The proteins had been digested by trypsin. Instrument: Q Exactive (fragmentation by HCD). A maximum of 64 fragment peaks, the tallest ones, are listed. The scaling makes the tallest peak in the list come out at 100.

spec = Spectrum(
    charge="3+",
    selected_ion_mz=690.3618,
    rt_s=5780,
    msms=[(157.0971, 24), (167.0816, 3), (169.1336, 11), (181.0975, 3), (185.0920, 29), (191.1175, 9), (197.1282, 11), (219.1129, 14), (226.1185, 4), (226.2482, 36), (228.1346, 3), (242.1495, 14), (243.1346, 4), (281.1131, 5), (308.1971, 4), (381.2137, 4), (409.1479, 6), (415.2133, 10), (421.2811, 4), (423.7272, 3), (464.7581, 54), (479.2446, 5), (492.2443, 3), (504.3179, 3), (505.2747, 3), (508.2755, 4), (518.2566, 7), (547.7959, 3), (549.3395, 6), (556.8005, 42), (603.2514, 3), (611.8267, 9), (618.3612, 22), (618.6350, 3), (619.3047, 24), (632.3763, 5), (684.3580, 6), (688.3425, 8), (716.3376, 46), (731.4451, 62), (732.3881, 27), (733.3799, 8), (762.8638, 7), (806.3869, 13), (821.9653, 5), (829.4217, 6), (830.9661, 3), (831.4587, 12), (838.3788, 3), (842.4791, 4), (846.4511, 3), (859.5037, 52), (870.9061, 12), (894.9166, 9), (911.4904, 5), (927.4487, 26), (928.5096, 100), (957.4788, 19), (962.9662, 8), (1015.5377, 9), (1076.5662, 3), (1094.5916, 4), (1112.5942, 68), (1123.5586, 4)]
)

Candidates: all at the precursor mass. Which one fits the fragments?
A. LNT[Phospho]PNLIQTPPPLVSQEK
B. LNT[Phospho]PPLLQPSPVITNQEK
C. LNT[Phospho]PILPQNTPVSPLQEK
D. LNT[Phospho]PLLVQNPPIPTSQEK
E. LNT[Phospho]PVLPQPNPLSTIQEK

The answer is B. Matched b and y ions per candidate: 3 for A, 17 for B, 7 for C, 3 for D and 3 for E.

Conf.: confident
Ions assigned:
157.0971	int(PS-28)
167.0816	int(PS-18)
169.1336	int(PV-28)
185.0920	int(PS)
197.1282	int(PV)
226.1185	int(QP)
228.1346	b2
242.1495	int(LQ)
308.1971	int(PPL)
381.2137	int(PSPV)
409.1479	b3
421.2811	int(PPLL)
464.7581	y8(2+)
505.2747	b5-98
508.2755	y9(2+)
518.2566	y4
547.7959	y10-18(2+)
549.3395	int(PPLLQ)
556.8005	y10(2+)
603.2514	b5
611.8267	y11-18(2+)
618.3612	b6-98
619.3047	y5
684.3580	parent-18(3+)
688.3425	a6
716.3376	b6
731.4451	b7-98
732.3881	y6
821.9653	y15-18(2+)
829.4217	b7
830.9661	y15(2+)
831.4587	y7
859.5037	b8-98
911.4904	y8-17
928.5096	y8
957.4788	b8
1015.5377	y9
1094.5916	y10-18
1112.5942	y10
1123.5586	b10-18